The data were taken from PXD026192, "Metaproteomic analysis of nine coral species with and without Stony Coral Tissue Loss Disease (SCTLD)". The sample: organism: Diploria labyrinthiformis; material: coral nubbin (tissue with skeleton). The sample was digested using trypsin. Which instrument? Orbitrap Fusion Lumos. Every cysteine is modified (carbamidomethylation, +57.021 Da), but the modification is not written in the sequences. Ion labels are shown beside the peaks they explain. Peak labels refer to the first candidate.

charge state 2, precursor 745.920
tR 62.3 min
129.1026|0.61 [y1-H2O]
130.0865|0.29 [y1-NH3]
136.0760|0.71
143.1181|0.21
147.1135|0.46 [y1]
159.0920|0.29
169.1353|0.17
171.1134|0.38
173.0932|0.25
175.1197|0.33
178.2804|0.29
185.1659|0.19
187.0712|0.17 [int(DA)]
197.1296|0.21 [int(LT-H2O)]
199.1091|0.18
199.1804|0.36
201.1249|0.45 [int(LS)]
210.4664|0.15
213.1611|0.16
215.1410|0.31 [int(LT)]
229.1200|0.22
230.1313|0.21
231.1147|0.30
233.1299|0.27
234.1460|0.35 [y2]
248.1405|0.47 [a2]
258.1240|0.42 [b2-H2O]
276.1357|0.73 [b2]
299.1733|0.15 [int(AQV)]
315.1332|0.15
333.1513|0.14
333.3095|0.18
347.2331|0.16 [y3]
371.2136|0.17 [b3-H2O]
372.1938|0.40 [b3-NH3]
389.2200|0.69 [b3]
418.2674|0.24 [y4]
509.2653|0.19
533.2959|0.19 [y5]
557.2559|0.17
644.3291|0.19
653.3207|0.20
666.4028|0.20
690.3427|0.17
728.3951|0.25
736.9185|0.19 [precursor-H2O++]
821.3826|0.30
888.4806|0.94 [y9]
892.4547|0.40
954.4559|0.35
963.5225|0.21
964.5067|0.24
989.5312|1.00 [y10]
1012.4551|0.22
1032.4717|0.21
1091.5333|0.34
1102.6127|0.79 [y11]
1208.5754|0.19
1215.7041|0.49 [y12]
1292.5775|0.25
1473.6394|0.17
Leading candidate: QFLLTGAQVDALSK
ID confidence: 99%
Molecular formula: C67H111N17O21 | Monoisotopic mass: 1489.8140 Da | Explained intensity: 51% | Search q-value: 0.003 | Observed mass: 1489.825 Da